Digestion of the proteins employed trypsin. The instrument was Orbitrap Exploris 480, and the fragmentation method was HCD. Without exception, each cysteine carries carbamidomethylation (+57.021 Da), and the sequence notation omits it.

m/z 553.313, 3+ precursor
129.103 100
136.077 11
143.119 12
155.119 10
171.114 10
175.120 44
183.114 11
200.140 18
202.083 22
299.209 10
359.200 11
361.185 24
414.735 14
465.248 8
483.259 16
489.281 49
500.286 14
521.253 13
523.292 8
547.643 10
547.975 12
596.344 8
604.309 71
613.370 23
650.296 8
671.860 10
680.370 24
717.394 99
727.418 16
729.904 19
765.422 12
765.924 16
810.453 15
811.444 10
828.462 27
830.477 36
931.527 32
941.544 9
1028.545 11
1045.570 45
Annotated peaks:
internal AV-CO 143.119
internal AV 171.114
y1 175.120
b2-NH3 183.114
b2 200.140
internal SN 202.083
b3 299.209
y6++ 359.200
y3 361.185
b8++ 414.735
b5-NH3 483.259
y4 489.281
b5 500.286
y9++ 523.292
precursor-NH3+++ 547.643
precursor-NH3+++ isotope 547.975
b6-NH3 596.344
y5 604.309
b6 613.370
y12-NH3++ 671.860
y12++ 680.370
y6 717.394
b7 727.418
y13++ 729.904
y14++ 765.422
y14++ isotope 765.924
b8-H2O 810.453
b8 828.462
y7 830.477
y8 931.527
b9 941.544
y9-NH3 1028.545
y9 1045.570
Peptide matches:
* KAVSNINTLLDKADR (prob. 0.99)
Chemical formula: C70H124N22O24 | Calculated mass: 1656.9159 Da | Intensity explained: 83% | Cleavages seen: 12 of 14 | Precursor neutral mass: 1656.917 Da